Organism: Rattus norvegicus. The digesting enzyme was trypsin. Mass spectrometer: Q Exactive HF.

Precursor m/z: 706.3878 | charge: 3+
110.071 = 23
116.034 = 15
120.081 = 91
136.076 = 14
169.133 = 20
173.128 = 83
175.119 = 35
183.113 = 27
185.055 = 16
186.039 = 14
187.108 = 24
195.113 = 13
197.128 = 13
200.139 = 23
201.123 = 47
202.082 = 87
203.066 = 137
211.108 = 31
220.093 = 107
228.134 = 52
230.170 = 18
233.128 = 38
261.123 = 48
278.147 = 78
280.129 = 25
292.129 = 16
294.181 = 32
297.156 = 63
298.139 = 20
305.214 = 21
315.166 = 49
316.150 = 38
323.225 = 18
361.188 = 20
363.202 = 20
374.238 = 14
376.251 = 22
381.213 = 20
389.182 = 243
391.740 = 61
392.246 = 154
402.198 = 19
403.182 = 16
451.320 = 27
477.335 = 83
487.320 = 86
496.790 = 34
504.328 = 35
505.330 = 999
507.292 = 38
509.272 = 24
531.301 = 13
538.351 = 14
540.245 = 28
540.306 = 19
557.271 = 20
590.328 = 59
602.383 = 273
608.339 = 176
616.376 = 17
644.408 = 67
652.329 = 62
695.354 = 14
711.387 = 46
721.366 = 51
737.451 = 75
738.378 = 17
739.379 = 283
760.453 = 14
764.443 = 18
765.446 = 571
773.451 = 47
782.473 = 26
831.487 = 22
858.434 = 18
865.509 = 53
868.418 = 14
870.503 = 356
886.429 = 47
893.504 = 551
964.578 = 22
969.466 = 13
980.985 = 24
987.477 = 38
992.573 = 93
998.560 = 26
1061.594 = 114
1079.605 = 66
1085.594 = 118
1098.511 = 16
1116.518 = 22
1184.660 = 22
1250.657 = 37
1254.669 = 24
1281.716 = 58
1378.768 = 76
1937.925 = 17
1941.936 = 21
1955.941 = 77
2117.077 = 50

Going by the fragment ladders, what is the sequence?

A precursor at m/z 706.3878 with charge 3+ means a neutral mass of 2116.142 Da.

The y series goes from the C-terminus, and its starting value is water plus a proton (19.018):
y1 175.119: +156.101 = R
y? 644.408: +469.289 = an unassigned stretch
y? 773.451: +129.043 = E
y? 870.503: +97.052 = P
y? 998.560: +128.057 = Q
y? 1085.594: +87.034 = S
y? 1184.660: +99.066 = V
y? 1281.716: +97.056 = P
y? 1378.768: +97.052 = P
Subtracting the last y ion from MH+: 738.38 = an unassigned stretch

b ladder from the N-terminus, baseline proton = 1.007:
b1 376.251: +375.244 = A with the terminal +304.21
b2 507.292: +131.041 = M
b3 608.339: +101.047 = T
b4 739.379: +131.040 = M

Putting the steps together: [TMTpro]-AMTMPPVSQPE[469.289 Da]R. This is not a full sequence.

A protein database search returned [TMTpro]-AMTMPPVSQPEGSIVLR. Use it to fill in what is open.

469.289 = GSIVL (calculated 469.290)
Calculated mass 2116.135 Da; observed 2116.142 Da.

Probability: 99%
Peak annotations:
175.119 → y1
294.181 → internal-PPV
297.156 → internal-VSQ-H2O
305.214 → cleaved tag
315.166 → internal-VSQ
376.251 → b1
381.213 → internal-PPVS
507.292 → b2
509.272 → internal-PPVSQ
590.328 → b3-H2O
608.339 → b3
644.408 → y6
711.387 → a4
721.366 → b4-H2O
739.379 → b4
773.451 → y7
870.503 → y8
998.560 → y9
1085.594 → y10
1184.660 → y11
1281.716 → y12
1378.768 → y13